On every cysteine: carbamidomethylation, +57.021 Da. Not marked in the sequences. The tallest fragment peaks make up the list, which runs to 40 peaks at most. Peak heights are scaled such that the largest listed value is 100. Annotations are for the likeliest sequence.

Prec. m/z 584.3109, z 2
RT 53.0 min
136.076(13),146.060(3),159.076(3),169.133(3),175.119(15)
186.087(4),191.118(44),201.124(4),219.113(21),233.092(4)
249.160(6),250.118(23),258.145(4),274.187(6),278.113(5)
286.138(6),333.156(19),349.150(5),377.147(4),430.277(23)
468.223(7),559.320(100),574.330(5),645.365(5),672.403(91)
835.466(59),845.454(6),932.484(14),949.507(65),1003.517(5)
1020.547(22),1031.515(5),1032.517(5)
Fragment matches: 175.119 is y1 | 274.187 is y2 | 430.277 is y3 | 559.320 is y4 | 672.403 is y5 | 835.466 is y6 | 949.507 is y7 | 1020.547 is y8 | 219.113 is b2 | 333.156 is b3 | 932.484 is y7-NH3 | 1003.517 is y8-NH3 | 191.118 is a2 | 186.087 is int(AN) | 250.118 is int(NY-CO) | 258.145 is int(EK(+27.99)-CO) | 278.113 is int(NY) | 286.138 is int(EK(+27.99)) | 349.150 is int(ANY) | 136.076 is imm Y
Matches: {"FANYIEK(+27.99)VR": 0.90}
Explained intensity: 90%
Bond coverage: 8 of 8
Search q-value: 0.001
Source protein: Desmin (Des, P31001)
Location: 118-126
Taxon: Mus musculus
Neutral mass: 1166.607 Da

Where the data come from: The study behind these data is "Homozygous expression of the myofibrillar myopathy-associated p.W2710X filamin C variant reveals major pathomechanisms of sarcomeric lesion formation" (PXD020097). The sample comes from Mus musculus. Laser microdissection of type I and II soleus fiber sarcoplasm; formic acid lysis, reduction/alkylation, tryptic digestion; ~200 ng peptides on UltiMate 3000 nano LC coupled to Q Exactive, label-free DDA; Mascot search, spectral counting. Recorded for this sample: material: soleus muscle fiber sarcoplasm, laser-microdissected; extract: tryptic digest. Protein digestion was performed with trypsin. The instrument in this experiment was Q Exactive.